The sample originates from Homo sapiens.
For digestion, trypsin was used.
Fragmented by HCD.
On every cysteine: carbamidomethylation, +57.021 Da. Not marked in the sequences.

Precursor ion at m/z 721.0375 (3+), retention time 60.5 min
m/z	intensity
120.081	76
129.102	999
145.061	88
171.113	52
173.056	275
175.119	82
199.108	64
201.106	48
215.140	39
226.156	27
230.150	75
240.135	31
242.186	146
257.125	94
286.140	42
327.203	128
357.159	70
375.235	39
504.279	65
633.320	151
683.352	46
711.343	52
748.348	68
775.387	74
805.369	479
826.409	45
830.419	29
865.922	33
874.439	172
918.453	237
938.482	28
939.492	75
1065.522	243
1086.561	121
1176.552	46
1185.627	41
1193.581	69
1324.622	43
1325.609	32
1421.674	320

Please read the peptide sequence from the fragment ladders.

A precursor at m/z 721.0375 with charge 3+ means a neutral mass of 2160.091 Da.

y series, read from the C-terminus, starting from water plus a proton (19.018):
y1 175.119: +156.101 = R
y3 375.235: +200.116 = a gap that fits L/I + S, or T + V (order open)
y4 504.279: +129.044 = E
y5 633.320: +129.041 = E
y6 748.348: +115.028 = D
y7 805.369: +57.021 = G
y8 918.453: +113.084 = L/I
y9 1065.522: +147.069 = F
y10 1193.581: +128.059 = Q
y11 1324.622: +131.041 = M
y12 1421.674: +97.052 = P
Remaining mass between the last y ion and MH+: 739.42 = a stretch of undetermined residues

From a start of one proton (1.007), the b ions read from the N-terminal end:
b(n) 173.056: +172.049 = a gap that fits D + G (order open)
b(n) 286.140: +113.084 = L/I

Given the precursor mass, the b ion at 286.140 and the y ion at 1421.674 break bonds that are 454.29 apart: a stretch of undetermined residues

Together the steps give <172.049>L<454.29>PMQFLGDEE<200.116>R, with each open stretch written as its mass. Each L may be isoleucine.

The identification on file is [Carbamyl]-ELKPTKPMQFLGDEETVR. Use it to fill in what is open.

172.049 = [Carbamyl]-E (calculated 172.048)
454.29 = KPTK (calculated 454.290)
200.116 = TV (calculated 200.116)
Its calculated mass is 2160.089 Da, and the precursor gives 2160.091.

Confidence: 99%
Assigned peaks: 120.081 (F immonium), 145.061 (a1), 171.113 (int. LG), 173.056 (b1), 175.119 (y1), 199.108 (b3-NH3++), 226.156 (int. KP), 230.150 (int. TK), 242.186 (int. LK), 286.140 (b2), 327.203 (int. KPT), 357.159 (int. PMQ), 375.235 (y3), 504.279 (y4), 633.320 (y5), 683.352 (int. PTKPMQ), 711.343 (y12++), 748.348 (y6), 775.387 (y13++), 805.369 (y7), 865.922 (y15-NH3++), 874.439 (y15++), 918.453 (y8), 938.482 (y16++), 1065.522 (y9), 1176.552 (y10-NH3), 1193.581 (y10), 1324.622 (y11), 1421.674 (y12)